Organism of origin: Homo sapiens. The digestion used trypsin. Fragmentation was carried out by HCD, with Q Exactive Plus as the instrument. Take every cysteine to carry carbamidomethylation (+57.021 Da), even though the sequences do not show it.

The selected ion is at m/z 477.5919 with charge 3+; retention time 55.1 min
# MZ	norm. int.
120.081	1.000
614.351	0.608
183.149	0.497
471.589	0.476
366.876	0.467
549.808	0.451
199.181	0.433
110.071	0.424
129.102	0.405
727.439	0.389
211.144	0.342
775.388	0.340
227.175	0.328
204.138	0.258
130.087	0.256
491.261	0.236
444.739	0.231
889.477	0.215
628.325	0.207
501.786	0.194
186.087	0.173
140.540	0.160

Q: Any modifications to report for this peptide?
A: None to report.

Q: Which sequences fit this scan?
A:
1) QGFPIIFHGVMGK | almost certain

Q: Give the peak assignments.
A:
  110.071 imm H
  120.081 imm F
  129.102 y1-H2O+
  130.087 y1-NH3+
  183.149 int PI-CO
  186.087 b2+
  199.181 int II-CO
  204.138 y2+
  211.144 int PI
  227.175 int II
  366.876 y10+++
  444.739 y8++
  471.589 parent-H2O+++
  491.261 y5+
  549.808 y10++
  628.325 y6+
  775.388 y7+